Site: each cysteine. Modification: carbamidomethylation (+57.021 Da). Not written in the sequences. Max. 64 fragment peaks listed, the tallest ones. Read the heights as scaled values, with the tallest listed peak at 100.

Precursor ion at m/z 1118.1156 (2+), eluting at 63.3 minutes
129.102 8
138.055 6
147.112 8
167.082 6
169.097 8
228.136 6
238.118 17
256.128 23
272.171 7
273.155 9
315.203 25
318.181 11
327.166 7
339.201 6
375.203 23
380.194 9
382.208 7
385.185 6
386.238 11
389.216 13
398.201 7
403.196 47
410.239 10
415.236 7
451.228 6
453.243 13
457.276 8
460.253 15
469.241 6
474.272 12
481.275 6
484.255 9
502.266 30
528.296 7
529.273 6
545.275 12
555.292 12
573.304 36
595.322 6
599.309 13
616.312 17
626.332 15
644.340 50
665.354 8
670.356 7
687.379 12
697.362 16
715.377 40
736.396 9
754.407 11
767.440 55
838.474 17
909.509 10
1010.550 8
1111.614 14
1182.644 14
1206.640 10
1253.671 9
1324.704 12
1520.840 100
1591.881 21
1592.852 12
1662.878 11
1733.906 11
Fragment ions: 147.112 y1 +K, 315.203 y3 +PA, 386.238 y4 +A, 457.276 y5 +A, 767.440 y9, 838.474 y10 +A, 909.509 y11 +A, 1010.550 y12 +T, 1111.614 y13 +T, 1182.644 y14 +A, 1253.671 y15 +A, 1324.704 y16 +A, 1520.840 y18 +PV, 1591.881 y19 +A, 256.128 b3 +PSA, 403.196 b4 +F, 502.266 b5 +V, 573.304 b6 +A, 644.340 b7 +A, 715.377 b8 +A, 129.102 y1-H2O, 167.082 b2-H2O, 238.118 b3-H2O, 385.185 b4-H2O, 484.255 b5-H2O, 555.292 b6-H2O, 626.332 b7-H2O, 697.362 b8-H2O, 228.136 a3, 375.203 a4, 474.272 a5, 687.379 a8, 169.097 internal AP, 318.181 internal AFV, 339.201 internal AAPV, 382.208 internal PAAAA, 389.216 internal AFVA, 410.239 internal PVAAA, 453.243 internal PAAAAA
Proposed peptides:
#1 PSAFVAAAPVAAATTAAPAAAAAPAK - firm
Modifications: none | Monoisotopic mass: 2234.2059 Da | Mass error: +4.8 ppm | Share of listed intensity explained: 77% | Cleavages seen: 18 of 25 | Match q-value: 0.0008 | Source protein: Large ribosomal subunit protein uL10 (RPLP0, P05388) | Neutral mass: 2234.217 Da | Termini: one end was not made by the enzyme

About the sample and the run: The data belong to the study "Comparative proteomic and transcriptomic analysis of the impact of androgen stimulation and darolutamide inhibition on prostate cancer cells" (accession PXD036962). Organism of origin: Homo sapiens. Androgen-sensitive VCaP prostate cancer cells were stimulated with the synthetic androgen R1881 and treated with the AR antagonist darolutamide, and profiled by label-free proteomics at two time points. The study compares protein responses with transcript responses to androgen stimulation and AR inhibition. VCaP cells lysed in 5% SDS, trypsin digestion (S-trap), high-pH reverse phase fractionation into 6 fractions, 2 h nanoLC-MS/MS on Q Exactive Plus, label-free quantification with MaxQuant. Sample conditions: strain: VCaP; material: prostate cancer cell line. The digestion used trypsin. Fragment spectra were generated by HCD and measured on Q Exactive Plus.